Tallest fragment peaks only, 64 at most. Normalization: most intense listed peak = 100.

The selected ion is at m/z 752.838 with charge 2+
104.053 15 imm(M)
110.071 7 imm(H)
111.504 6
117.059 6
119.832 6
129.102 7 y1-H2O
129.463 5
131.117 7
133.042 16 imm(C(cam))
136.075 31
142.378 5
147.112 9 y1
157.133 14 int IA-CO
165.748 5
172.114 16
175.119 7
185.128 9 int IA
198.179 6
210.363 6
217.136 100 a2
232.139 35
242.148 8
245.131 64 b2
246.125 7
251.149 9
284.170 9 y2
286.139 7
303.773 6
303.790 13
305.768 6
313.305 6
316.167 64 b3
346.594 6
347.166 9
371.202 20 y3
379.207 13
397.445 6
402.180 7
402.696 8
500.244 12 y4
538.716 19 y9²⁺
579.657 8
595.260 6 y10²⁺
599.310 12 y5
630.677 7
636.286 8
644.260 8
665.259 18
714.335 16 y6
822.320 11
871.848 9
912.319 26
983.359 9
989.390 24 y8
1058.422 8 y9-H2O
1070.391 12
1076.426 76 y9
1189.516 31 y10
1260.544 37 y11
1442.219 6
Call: MIALSC[+57.0215]DDVESHK
Match confidence: 0.99
Other possibilities: none
Molecular formula: C61H101N17O23S2
Theoretical neutral mass: 1503.6698 Da
Intensity explained: 61%
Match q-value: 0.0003

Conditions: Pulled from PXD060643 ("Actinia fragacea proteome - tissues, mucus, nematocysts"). The origin of the sample is Actinia fragacea. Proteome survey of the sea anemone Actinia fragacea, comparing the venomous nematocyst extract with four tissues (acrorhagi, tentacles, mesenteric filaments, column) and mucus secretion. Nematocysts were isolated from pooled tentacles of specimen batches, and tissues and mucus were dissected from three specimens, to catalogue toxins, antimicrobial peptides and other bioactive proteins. The protease here was trypsin. Spectra were recorded on Q Exactive HF using HCD fragmentation.